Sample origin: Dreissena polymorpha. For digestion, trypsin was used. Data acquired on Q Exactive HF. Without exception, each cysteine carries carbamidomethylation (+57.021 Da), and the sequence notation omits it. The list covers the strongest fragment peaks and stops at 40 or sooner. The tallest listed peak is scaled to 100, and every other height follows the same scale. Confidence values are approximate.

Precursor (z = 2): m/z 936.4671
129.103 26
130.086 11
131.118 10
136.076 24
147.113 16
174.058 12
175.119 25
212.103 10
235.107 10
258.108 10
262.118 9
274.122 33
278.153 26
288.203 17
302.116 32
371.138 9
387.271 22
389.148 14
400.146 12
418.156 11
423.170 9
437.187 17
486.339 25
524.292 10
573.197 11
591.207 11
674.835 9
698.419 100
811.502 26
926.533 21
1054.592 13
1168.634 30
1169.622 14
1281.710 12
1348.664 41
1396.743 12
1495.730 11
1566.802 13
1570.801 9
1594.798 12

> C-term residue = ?
R, that is, arginine.

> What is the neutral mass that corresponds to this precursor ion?
That works out to 1870.920 Da: (m/z − 1.00728) × 2.

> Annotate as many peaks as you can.
175.12 -> y1 +R; 288.20 -> y2 +I; 387.27 -> y3 +V; 486.34 -> y4 +V; 698.42 -> y6 +PD; 811.50 -> y7 +I; 926.53 -> y8 +D; 1054.59 -> y9 +Q; 1168.63 -> y10 +N; 1281.71 -> y11 +L; 1396.74 -> y12 +D; 1570.80 -> y14 +SS; 174.06 -> b1 +[Acetyl]-M; 302.12 -> b2 +Q; 389.15 -> b3 +S; 591.21 -> b5 +SD; 371.14 -> b3-H2O; 573.20 -> b5-H2O; 274.12 -> a2; 418.16 -> internal QSSD

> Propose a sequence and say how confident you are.
1. [Acetyl]-MQSSDLNQDIPDVVIR [0.99]

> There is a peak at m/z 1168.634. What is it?
mz=1168.634; ion=y10; description=the last 10 residues (NQDIPDVVIR), charge 1+